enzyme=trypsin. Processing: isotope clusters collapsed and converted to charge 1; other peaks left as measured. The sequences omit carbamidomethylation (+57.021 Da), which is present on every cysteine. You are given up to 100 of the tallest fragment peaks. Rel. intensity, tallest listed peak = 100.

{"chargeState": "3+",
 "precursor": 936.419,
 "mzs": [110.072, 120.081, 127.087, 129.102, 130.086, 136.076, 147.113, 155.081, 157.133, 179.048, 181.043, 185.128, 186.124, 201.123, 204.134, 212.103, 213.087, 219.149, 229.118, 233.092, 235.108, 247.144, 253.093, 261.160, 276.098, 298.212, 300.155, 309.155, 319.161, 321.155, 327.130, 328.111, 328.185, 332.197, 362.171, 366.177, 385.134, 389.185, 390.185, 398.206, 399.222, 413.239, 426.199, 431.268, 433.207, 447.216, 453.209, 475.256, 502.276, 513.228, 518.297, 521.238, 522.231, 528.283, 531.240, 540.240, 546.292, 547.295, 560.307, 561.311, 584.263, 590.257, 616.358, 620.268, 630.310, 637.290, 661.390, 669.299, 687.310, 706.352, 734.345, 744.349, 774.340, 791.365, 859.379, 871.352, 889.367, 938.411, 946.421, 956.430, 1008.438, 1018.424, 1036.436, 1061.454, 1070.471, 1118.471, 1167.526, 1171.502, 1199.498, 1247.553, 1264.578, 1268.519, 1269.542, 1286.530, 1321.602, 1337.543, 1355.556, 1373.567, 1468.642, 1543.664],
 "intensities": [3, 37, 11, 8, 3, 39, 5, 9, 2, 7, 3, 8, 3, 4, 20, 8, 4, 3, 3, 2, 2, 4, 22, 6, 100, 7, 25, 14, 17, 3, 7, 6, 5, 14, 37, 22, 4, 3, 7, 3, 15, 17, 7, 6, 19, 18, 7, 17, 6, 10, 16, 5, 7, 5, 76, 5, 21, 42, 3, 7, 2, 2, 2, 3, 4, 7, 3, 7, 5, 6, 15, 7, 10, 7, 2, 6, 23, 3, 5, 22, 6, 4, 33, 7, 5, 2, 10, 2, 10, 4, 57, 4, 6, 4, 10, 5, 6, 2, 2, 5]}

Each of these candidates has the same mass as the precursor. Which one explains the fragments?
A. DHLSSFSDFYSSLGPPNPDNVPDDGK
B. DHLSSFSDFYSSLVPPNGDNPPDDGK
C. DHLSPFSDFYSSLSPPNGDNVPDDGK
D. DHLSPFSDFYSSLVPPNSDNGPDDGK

Best fit: A
Series b and y, matched ions: 25 for A, 16 for B, 11 for C and 8 for D.

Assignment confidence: 99%
Marked peaks: 110.072 (imm(H)); 120.081 (imm(F)); 127.087 (GP-CO internal); 129.102 (y1-H2O); 130.086 (y1-NH3); 136.076 (imm(Y)); 147.113 (y1); 155.081 (GP internal); 186.124 (y2-H2O); 201.123 (LS internal); 204.134 (y2); 212.103 (PN internal); 213.087 (PD internal); 235.108 (SF internal); 253.093 (b2); 309.155 (PPN internal); 319.161 (y3); 327.130 (NPD internal); 328.111 (PDD internal); 366.177 (b3); 385.134 (PDDG internal); 426.199 (PDNV internal); 453.209 (b4); 513.228 (y5-H2O); 521.238 (PPNPD internal); 522.231 (b5-H2O); 531.240 (y5); 540.240 (b5); 584.263 (y11++); 630.310 (y6); 637.290 (PNPDNV internal); 669.299 (b6-H2O); 687.310 (b6); 744.349 (y7); 774.340 (b7); 859.379 (y8); 871.352 (b8-H2O); 889.367 (b8); 938.411 (y9-H2O); 956.430 (y9); 1008.438 (a9); 1018.424 (b9-H2O); 1036.436 (b9); 1070.471 (y10); 1167.526 (y11); 1171.502 (a10); 1199.498 (b10); 1247.553 (y12-NH3); 1264.578 (y12); 1268.519 (b11-H2O); 1286.530 (b11); 1321.602 (y13); 1355.556 (b12-H2O); 1373.567 (b12); 1468.642 (b13-H2O); 1543.664 (b14)